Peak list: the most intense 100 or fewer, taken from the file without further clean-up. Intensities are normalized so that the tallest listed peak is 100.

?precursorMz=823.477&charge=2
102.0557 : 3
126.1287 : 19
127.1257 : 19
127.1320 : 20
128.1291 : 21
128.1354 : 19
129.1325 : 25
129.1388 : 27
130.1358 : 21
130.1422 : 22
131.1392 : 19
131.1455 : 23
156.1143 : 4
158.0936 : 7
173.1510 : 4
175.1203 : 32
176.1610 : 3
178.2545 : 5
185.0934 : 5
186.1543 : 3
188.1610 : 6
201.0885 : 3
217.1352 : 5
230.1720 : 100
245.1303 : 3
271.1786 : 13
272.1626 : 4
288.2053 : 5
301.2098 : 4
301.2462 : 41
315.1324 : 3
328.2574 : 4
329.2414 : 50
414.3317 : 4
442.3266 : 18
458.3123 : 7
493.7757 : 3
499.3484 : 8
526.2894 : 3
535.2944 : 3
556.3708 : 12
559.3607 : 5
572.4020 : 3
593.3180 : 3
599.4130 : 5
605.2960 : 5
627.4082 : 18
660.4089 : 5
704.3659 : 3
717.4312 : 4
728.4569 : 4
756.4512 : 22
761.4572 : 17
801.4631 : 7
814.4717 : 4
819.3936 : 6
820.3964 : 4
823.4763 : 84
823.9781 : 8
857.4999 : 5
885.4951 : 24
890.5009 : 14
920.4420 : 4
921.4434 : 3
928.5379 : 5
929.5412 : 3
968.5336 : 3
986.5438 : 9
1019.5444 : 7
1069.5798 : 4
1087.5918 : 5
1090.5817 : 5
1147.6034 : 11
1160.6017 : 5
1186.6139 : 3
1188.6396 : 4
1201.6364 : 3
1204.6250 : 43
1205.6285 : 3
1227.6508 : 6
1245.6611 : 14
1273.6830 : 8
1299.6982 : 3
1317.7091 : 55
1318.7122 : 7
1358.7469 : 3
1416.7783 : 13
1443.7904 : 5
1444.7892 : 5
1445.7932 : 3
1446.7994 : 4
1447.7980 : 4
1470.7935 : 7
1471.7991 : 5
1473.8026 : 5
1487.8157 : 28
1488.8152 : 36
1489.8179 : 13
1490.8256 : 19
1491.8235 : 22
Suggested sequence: (tmt)-VLGGAEETTTGILR [almost certain]
Elemental formula: C68[13C]4H125N18[15N]O24; Backbone bonds with an ion: 13 of 13; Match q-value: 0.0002; From protein: Adenosylhomocysteinase (ahcY, B8G010); Position in protein: 155-168; Species: Desulfitobacterium hafniense; Measured neutral mass: 1644.939 Da
Annotation: [(102.0557, "E immonium"), (126.1287, "tag reporter"), (127.1257, "tag reporter"), (127.1320, "tag reporter"), (128.1291, "tag reporter"), (128.1354, "tag reporter"), (129.1325, "tag reporter"), (129.1388, "tag reporter"), (130.1358, "tag reporter"), (130.1422, "tag reporter"), (131.1392, "tag reporter"), (131.1455, "tag reporter"), (158.0936, "y1-NH3"), (175.1203, "y1"), (201.0885, "int(AE)"), (230.1720, "tag ion"), (271.1786, "y2-NH3"), (272.1626, "int(TGI)"), (288.2053, "y2"), (301.2462, "a1"), (315.1324, "int(GGAE)"), (329.2414, "b1"), (414.3317, "a2"), (442.3266, "b2"), (458.3123, "y4"), (499.3484, "b3"), (556.3708, "b4"), (559.3607, "y5"), (599.4130, "a5"), (627.4082, "b5"), (660.4089, "y6"), (728.4569, "a6"), (756.4512, "b6"), (761.4572, "y7"), (814.4717, "parent-H2O++"), (823.4763, "parent++"), (823.9781, "parent++ iso1"), (857.4999, "a7"), (885.4951, "b7"), (890.5009, "y8"), (968.5336, "b8-H2O"), (986.5438, "b8"), (1019.5444, "y9"), (1069.5798, "b9-H2O"), (1087.5918, "b9"), (1090.5817, "y10"), (1147.6034, "y11"), (1186.6139, "y12-H2O"), (1188.6396, "b10"), (1204.6250, "y12"), (1205.6285, "y12 iso1"), (1227.6508, "b11-H2O"), (1245.6611, "b11"), (1299.6982, "y13-H2O"), (1317.7091, "y13"), (1318.7122, "y13 iso1"), (1358.7469, "b12")]

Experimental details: The sample originates from Desulfitobacterium hafniense DCB-2. Sample details: strain: DCB-2; material: cells; extract: OFF-Gel peptide fraction; fraction: 01. The sample was digested using trypsin. The fragmentation method was HCD, and the measurements were made on Orbitrap Fusion Lumos.